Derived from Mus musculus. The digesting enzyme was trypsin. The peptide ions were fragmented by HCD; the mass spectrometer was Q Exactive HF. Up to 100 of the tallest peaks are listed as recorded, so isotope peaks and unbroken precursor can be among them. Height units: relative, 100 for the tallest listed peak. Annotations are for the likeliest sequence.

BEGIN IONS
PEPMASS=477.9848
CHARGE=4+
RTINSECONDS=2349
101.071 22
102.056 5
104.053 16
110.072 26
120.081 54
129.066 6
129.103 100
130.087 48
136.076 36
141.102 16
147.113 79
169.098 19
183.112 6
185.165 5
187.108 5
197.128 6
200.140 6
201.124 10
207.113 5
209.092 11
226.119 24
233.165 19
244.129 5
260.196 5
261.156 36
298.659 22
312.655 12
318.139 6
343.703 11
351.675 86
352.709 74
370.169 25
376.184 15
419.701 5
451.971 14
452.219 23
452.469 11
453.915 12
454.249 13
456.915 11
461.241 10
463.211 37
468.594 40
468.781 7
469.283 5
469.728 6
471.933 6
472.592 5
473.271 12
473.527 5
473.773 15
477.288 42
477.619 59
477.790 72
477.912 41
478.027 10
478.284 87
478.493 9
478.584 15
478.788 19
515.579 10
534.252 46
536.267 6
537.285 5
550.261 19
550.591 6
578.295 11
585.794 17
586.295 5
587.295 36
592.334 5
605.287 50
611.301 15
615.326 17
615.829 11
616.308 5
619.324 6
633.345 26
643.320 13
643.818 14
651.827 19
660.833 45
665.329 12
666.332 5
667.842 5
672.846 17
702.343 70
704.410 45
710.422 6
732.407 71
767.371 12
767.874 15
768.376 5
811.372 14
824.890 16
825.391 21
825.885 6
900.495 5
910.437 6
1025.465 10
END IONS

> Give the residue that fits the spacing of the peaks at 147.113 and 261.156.
With a residue mass of 114.043, asparagine (N) matches the gap of 114.043.

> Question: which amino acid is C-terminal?
It is lysine (K).

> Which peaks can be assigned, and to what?
y1	147.113
y2	261.156
y3	376.184
y9^2	536.267
y10^2	585.794
y11^2	643.320
b4^2	244.129
b5^2	312.655
b6^2	370.169
b7^2	419.701
b11^2	665.329
b13^2	767.371
b14^2	824.890
b14^3	550.261
y1-H2O	129.103
y1-NH3	130.087
a2	200.140
Imm-H	110.072
Imm-F	120.081
Imm-Y	136.076
b14^3 M+1	550.591
y10^2 M+1	586.295
y11^2 M+1	643.818
b13^2 M+1	767.874
b13^2 M+2	768.376
b14^2 M+1	825.391

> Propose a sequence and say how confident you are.
NLRCHDVYRATFGDNK
P(correct): 0.99
Likely interfering peptide: LFERSVPAASGGDK (3+), giving y6 534.252, y7 605.287, y8 702.343, b6 732.407, b8 900.495